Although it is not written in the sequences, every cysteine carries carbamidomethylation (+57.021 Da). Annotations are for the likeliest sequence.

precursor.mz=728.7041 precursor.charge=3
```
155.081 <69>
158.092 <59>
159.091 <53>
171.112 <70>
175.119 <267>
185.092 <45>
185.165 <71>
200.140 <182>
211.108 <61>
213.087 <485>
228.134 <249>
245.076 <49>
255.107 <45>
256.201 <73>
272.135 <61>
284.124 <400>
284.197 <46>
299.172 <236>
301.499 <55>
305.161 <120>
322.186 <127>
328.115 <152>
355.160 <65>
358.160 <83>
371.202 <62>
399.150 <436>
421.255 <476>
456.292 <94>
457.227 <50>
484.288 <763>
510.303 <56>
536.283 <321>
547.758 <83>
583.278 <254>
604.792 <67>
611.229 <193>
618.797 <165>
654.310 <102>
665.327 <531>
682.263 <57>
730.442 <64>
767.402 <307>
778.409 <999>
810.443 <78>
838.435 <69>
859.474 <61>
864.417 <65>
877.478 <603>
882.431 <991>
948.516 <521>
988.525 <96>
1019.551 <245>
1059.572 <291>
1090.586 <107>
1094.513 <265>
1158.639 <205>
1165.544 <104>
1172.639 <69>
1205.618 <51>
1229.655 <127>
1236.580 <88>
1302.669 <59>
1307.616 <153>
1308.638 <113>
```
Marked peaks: 155.08 = internal-PG, 158.09 = y1-17, 171.11 = internal-AV, 175.12 = y1, 185.09 = internal-DP-28, 213.09 = internal-DP, 245.08 = internal-ED, 255.11 = b2-17, 272.14 = b2, 284.12 = internal-PGE, 284.20 = internal-AVL, 305.16 = y2-17, 322.19 = y2, 328.12 = internal-DPD, 355.16 = internal-PDAA, 358.16 = internal-LED, 371.20 = b3, 399.15 = internal-PGED, 421.26 = y3, 456.29 = a4, 457.23 = internal-VLED, 484.29 = b4, 536.28 = y4, 547.76 = b10^2, 583.28 = b11^2, 611.23 = internal-PGEDPD, 618.80 = b12^2, 654.31 = b13^2, 665.33 = y5, 767.40 = b7, 778.41 = y6, 859.47 = y7-18, 864.42 = b8-18, 877.48 = y7, 882.43 = b8, 948.52 = y8, 1019.55 = y9, 1090.59 = y10, 1094.51 = b10, 1165.54 = b11, 1205.62 = y11, 1236.58 = b12, 1302.67 = y12, 1307.62 = b13
Candidate peptides:
#1 DRVLPGEDPDAAAVLEDVFR, probability 99%
Molecular formula: C95H150N26O33; Monoisotopic mass: 2183.0859 Da; Intensity explained: 82%; Measured neutral mass: 2183.090 Da
Further peaks fit a co-eluting peptide: NLAVAEELETLVR, charge 2, m/z 728.91; its peaks: 228.13 = b2, 299.17 = b3, 730.44 = y6, 988.53 = y8, 1059.57 = y9, 1158.64 = y10

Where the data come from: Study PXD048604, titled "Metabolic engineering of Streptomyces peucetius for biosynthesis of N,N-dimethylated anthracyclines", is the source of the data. The material is from Streptomyces peucetius subsp. caesius. Cleaved with trypsin. Setup: Q Exactive HF, HCD.